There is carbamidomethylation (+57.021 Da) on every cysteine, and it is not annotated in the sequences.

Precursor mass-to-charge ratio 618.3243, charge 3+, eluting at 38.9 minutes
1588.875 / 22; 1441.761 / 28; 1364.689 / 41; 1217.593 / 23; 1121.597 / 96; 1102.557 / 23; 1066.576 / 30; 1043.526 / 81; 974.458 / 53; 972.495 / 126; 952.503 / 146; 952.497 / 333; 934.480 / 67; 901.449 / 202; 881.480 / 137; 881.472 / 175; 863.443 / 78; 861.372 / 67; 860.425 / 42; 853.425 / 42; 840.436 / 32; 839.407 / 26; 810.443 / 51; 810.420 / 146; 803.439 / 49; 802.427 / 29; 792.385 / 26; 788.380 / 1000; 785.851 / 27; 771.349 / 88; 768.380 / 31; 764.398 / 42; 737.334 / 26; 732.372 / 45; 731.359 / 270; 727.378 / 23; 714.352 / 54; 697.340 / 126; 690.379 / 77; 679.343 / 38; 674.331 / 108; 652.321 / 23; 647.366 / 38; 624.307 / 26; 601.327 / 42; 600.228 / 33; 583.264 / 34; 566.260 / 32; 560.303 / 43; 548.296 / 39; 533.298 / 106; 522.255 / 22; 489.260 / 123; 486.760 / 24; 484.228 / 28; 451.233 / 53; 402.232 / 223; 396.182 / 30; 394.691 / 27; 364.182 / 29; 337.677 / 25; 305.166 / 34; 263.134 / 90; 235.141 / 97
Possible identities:
- YVASYLLAALGGNASPSAK [99%]
Molecular formula: C84H133N21O26
Precursor error: -11.9 ppm
Backbone bonds with an ion: 12 of 18
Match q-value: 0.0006
Residues whose order the peaks leave open: Y1-V2, A3-L6, S17-K19
Ions assigned: 235.141 -> a2+, 263.134 -> b2+, 305.166 -> y3+, 337.677 -> y7++, 364.182 -> SYL internal, 394.691 -> y9++, 402.232 -> y4+, 451.233 -> y10++, 486.760 -> y11++, 489.260 -> y5+, 522.255 -> y12++, 560.303 -> y6+, 566.260 -> b5-H2O+, 674.331 -> y7+, 679.343 -> b6-H2O+, 697.340 -> b6+, 714.352 -> y8-NH3+, 731.359 -> y8+, 732.372 -> y8+ M+1, 771.349 -> y9-NH3+, 788.380 -> y9+, 810.443 -> b7+, 863.443 -> b8-H2O+, 881.480 -> b8+, 901.449 -> y10+, 934.480 -> b9-H2O+, 952.503 -> b9+, 972.495 -> y11+, 1043.526 -> y12+, 1364.689 -> b14+

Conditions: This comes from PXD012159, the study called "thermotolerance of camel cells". The material is from Camelus dromedarius. The digest was prepared with trypsin. Run on TripleTOF 5600.